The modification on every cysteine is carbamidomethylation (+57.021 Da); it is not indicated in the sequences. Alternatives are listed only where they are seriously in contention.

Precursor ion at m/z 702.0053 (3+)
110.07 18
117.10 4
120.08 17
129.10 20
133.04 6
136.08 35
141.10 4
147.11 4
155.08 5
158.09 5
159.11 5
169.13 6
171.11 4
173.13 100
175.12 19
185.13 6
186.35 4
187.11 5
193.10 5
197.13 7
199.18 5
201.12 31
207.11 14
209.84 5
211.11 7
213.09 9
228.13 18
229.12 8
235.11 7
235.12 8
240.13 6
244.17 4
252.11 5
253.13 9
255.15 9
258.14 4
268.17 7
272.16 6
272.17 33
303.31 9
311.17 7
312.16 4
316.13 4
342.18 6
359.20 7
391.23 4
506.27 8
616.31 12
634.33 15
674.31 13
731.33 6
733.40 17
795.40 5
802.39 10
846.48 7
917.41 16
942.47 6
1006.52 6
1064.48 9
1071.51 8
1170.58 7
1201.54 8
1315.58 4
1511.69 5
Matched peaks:
ion	m/z
a2	173.13
immonium Y	136.08
y2	272.17
b2	201.12
y1	175.12
immonium H	110.07
immonium F	120.08
y7	917.41
y5	616.31
y8	1064.48
y2-17	255.15
y9	1201.54
b4-18	311.17
internal-PV	197.13
y6	731.33
internal-PV-28	169.13
internal-LA	185.13
b3	272.16
y12	1511.69
internal-NH	252.11
y1-17	158.09
y10	1315.58
a3	244.17
Leading candidate: SLAGYTPVNHFWDQSEPR
Certainty: 98%
Lower-ranked matches: none found
Chemical formula: C95H134N26O29
Calculated mass: 2102.9810 Da
Precursor mass error: +6.2 ppm
Share of listed intensity explained: 54%
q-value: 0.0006
Protein match: Intraflagellar transport protein 140 homolog (Ift140, E9PY46)

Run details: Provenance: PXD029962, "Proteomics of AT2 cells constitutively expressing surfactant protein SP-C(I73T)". Source species: Mus musculus. Experimental condition: strain: C57BL/6J; material: isolated lung alveolar type 2 cells; genotype: wild type (WT/CreERT). The proteins underwent trypsin digestion. Fragmentation: HCD; instrument: Q Exactive HF.